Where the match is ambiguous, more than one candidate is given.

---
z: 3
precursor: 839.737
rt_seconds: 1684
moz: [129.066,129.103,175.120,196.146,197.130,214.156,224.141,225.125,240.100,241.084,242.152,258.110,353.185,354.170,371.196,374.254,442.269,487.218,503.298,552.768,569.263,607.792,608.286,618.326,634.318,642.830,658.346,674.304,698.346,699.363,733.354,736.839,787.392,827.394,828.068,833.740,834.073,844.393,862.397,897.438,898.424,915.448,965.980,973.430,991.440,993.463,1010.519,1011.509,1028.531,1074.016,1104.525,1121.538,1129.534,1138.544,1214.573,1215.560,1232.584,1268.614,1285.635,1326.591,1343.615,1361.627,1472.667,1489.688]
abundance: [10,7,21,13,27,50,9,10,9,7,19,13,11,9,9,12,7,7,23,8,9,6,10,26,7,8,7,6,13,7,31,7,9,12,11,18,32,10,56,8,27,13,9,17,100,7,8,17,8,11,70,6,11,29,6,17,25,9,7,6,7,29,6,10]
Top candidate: QIESEKEALQEQLEEDDEAKR [almost certain]
Modifications: none; Calculated mass: 2516.1878 Da; Matched intensity: 86%; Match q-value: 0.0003; Observed mass: 2516.189 Da
Peak labels:
  991.44 y8
  1104.53 y9
  862.40 y7
  214.16 a2
  834.07 p-NH3 3+
  733.35 y6
  1138.54 y19 2+
  1361.63 y11
  898.42 b8-NH3
  618.33 y5
  1232.58 y10
  503.30 y4
  175.12 y1
  242.15 b2
  833.74 p-H2O 3+
  1011.51 b9-NH3
  973.43 y8-H2O
  1215.56 y10-NH3
  258.11 int(QE)
  915.45 b8
  698.35 b6-NH3
  374.25 y3
  1074.02 y18 2+
  1129.53 y19-H2O 2+
  353.19 b3-H2O
  608.29 y10-NH3 2+
  225.13 b2-NH3
  1489.69 y12
  844.39 y7-H2O
  371.20 b3
  1268.61 b11-NH3
  569.26 b5-H2O
  354.17 b3-NH3
  965.98 y16 2+
  224.14 b2-H2O
  240.10 int(QE-H2O)
  897.44 b8-H2O
  1028.53 b9
  1010.52 b9-H2O
  552.77 y9 2+
  487.22 y8-H2O 2+
  634.32 b11-H2O 2+
  1285.64 b11
  736.84 y12-NH3 2+
  1343.62 y11-H2O
  442.27 int(KEAL)
  607.79 y10-H2O 2+
  1214.57 y10-H2O
  1472.67 y12-NH3

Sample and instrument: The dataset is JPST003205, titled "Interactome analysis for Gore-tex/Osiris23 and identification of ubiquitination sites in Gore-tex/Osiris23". The analysed material came from Drosophila melanogaster. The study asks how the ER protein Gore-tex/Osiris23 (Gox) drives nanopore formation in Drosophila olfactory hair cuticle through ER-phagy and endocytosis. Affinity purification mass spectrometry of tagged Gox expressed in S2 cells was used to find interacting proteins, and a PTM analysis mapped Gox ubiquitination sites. Digestion was done with trypsin.